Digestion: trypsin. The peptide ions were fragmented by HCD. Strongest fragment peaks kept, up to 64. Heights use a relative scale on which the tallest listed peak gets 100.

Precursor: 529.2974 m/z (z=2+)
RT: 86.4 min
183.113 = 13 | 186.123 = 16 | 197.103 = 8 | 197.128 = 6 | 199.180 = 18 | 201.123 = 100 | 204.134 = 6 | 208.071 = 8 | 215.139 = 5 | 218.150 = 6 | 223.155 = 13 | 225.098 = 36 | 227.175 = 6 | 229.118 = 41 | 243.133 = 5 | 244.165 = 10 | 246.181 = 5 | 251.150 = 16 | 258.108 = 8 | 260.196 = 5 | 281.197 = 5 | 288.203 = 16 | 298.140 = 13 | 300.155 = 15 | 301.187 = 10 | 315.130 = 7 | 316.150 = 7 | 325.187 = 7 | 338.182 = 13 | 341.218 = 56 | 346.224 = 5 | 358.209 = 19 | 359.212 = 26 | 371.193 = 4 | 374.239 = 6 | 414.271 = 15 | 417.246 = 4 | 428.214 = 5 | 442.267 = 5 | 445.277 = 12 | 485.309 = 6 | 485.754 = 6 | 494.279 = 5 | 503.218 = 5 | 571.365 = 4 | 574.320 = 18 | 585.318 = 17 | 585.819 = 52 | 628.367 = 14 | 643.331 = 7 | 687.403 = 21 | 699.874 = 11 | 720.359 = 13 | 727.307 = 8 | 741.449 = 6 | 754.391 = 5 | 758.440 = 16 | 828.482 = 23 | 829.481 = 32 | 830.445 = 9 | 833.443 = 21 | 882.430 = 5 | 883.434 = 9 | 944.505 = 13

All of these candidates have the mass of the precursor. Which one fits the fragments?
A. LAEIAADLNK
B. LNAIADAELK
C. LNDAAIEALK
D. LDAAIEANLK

Candidate D.

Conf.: 99%
Marked peaks:
201.123	a2
229.118	b2
829.481	y8
687.403	y6
574.320	y5
758.440	y7
300.155	b3
944.505	y9
445.277	y4
258.108	internal-DAA
315.130	internal-EAN
374.239	y3
260.196	y2
428.214	internal-IEAN
371.193	b4
Looks chimeric with: DISIVSTPPK/2 at m/z 528.80, with y2 244.165, b3 316.150, y3 341.218, y4 442.267, y6 628.367, y7 741.449, y8 828.482